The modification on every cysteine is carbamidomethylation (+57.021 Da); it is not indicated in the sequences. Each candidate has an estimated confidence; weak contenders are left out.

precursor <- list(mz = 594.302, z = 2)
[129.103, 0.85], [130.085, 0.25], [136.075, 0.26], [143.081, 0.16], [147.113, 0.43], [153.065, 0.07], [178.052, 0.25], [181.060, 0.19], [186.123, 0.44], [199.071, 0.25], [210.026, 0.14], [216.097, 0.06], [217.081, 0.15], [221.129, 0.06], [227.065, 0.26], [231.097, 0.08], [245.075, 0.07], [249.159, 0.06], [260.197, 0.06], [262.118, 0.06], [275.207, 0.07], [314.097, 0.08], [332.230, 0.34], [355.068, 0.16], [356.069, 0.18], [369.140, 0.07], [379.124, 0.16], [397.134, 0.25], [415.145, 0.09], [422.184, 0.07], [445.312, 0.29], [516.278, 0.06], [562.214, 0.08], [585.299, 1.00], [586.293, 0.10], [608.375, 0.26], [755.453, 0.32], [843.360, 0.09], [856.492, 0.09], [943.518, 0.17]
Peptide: EDSTFYLGKK
Certainty: secure, 99%
Molecular formula: C54H82N12O18
Share of listed intensity explained: 68%
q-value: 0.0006
From protein: Large ribosomal subunit protein eL33 (rpl35a, Q55BN7)
Position in protein: 36-45
Measured neutral mass: 1186.589 Da
Explained peaks:
[129.103, 0.85] y1-H2O, [130.085, 0.25] y1-NH3, [136.075, 0.26] imm. Y, [143.081, 0.16] ?, [147.113, 0.43] y1, [153.065, 0.07] ?, [178.052, 0.25] ?, [181.060, 0.19] ?, [186.123, 0.44] internal GK, [199.071, 0.25] ?, [210.026, 0.14] ?, [216.097, 0.06] ?, [217.081, 0.15] a2, [221.129, 0.06] ?, [227.065, 0.26] b2-H2O, [231.097, 0.08] ?, [245.075, 0.07] b2, [249.159, 0.06] ?, [260.197, 0.06] ?, [262.118, 0.06] ?, [275.207, 0.07] y2, [314.097, 0.08] b3-H2O, [332.230, 0.34] y3, [355.068, 0.16] ?, [356.069, 0.18] ?, [369.140, 0.07] ?, [379.124, 0.16] ?, [397.134, 0.25] ?, [415.145, 0.09] b4-H2O, [422.184, 0.07] ?, [445.312, 0.29] y4, [516.278, 0.06] ?, [562.214, 0.08] b5-H2O, [585.299, 1.00] precursor-H2O 2+, [586.293, 0.10] ?, [608.375, 0.26] y5, [755.453, 0.32] y6, [843.360, 0.09] ?, [856.492, 0.09] y7, [943.518, 0.17] y8

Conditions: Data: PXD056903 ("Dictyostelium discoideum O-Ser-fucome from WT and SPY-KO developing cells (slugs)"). The origin of the sample is Dictyostelium discoideum. Experimental condition: strain: AX3; genotype: wild type; treatment: immunoprecipitation with anti-O-Ser-fucose antibody; extract: anti-FOS immunoprecipitate. Enzyme: trypsin. Instrument: Q Exactive Plus, HCD.